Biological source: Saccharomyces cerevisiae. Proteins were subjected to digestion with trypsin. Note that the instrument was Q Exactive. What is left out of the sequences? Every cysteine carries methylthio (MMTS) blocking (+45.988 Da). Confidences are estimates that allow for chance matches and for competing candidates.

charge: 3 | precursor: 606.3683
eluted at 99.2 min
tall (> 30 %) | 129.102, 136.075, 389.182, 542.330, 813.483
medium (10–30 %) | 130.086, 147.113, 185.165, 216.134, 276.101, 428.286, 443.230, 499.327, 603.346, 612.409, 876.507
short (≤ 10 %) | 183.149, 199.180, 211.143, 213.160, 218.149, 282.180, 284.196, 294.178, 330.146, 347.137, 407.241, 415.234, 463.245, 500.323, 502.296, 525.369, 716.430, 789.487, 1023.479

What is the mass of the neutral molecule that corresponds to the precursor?
Computed: 1816.083 Da. Method: (m/z − 1.00728) × 3.

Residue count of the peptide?
Residues: 17.

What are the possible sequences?
KGLLLTYSKPLTGQGLK
Confidence: very high
Alternative assignments: -

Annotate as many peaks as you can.
m/z 147.11: y1 +K
m/z 502.30: y5
m/z 603.35: y6 +T
m/z 716.43: y7 +L
m/z 813.48: y8 +P
m/z 407.24: y8²⁺
m/z 525.37: b5
m/z 789.49: b7 +TY
m/z 876.51: b8 +S
m/z 129.10: y1-H2O
m/z 130.09: y1-NH3
m/z 282.18: b3-NH3
m/z 542.33: b10-H2O²⁺
m/z 183.15: int(PL-CO)
m/z 211.14: int(PL)
m/z 216.13: int(SK)
m/z 284.20: int(GLL)
m/z 136.08: immonium Y

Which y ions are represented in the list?
y1, y5, y6, y7 and y8.

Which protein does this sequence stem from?
Probable ATP-dependent RNA helicase DHR1 (ECM16, Q04217), residues 1184 to 1200.

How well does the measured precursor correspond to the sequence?
With a calculated m/z of 606.3680, the error comes to +0.5 ppm.